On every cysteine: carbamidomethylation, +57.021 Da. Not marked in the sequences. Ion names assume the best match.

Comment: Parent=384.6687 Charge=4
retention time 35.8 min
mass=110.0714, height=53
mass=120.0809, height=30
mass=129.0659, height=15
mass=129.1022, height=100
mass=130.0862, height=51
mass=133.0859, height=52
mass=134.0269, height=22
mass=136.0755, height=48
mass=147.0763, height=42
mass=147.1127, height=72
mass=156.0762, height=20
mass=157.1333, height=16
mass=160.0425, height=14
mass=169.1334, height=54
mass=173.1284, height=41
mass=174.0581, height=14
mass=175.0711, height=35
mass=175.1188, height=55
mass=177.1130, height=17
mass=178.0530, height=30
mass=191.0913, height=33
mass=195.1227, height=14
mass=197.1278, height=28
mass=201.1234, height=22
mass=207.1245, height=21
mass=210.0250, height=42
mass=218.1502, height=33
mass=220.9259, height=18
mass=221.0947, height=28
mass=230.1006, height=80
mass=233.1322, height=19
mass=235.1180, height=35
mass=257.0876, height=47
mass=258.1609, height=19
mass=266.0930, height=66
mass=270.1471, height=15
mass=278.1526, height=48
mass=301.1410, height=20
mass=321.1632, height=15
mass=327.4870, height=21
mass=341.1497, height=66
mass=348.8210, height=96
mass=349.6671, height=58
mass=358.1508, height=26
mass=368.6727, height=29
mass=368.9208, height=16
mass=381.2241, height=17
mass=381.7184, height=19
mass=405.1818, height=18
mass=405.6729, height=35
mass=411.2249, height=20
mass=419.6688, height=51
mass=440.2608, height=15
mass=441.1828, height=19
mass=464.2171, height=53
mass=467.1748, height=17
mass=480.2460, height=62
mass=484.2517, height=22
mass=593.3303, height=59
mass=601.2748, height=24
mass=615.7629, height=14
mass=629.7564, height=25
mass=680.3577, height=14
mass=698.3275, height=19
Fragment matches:
147.1127 → y1
278.1526 → y2
464.2171 → y4
601.2748 → y5
301.1410 → y5^2
698.3275 → y6
349.6671 → y6^2
629.7564 → b11^2
129.1022 → y1-18
130.0862 → y1-17
405.1818 → y7-18^2
405.6729 → y7-17^2
197.1278 → b2-64
233.1322 → a2
110.0714 → Imm-H
Possible peptides:
1. M(ox)IVDPVEPHGEMK, carrying a calcium ion in place of two protons (+37.947 Da) at an undetermined site (0.35)

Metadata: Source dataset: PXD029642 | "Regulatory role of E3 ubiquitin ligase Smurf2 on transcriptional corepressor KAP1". The sample was sourced from Homo sapiens. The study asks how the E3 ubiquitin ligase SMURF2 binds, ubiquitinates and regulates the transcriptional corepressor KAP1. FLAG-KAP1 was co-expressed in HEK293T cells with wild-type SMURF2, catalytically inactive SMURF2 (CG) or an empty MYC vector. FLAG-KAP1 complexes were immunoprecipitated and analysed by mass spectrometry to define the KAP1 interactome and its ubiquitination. Sample details: strain: HEK293T; material: cells; genotype: FLAG-KAP1 overexpression. Proteolytic enzyme: trypsin. Spectra were acquired by HCD fragmentation; the instrument was Q Exactive.